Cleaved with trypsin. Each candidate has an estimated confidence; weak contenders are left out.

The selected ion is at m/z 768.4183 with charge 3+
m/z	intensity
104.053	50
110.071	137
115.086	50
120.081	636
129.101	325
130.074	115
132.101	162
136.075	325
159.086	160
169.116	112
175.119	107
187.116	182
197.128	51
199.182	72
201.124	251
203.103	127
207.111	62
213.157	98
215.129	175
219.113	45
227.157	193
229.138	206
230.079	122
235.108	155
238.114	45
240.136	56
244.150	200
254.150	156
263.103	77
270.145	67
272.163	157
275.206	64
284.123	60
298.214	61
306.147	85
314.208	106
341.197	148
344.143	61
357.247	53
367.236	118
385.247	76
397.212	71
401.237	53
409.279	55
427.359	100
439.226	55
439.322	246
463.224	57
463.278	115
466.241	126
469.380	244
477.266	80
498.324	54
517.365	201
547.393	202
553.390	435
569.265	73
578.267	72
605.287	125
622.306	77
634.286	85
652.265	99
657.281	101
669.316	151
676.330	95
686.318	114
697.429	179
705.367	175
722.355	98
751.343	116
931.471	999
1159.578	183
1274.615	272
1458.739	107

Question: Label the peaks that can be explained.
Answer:
931.471  y8
120.081  Imm-F
129.101  y1-H2O
1274.615  y11
1159.578  y10
705.367  y6
272.163  b3
254.150  b3-H2O
466.241  y8²⁺
367.236  b4-H2O
1458.739  y13
314.208  int(SIL)
477.266  y4
385.247  b4
275.206  y2
344.143  int(LDD)
498.324  b5
357.247  a4

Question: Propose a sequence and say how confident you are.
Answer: LASILLSFALDDIPEVESDKK
Match confidence: 99%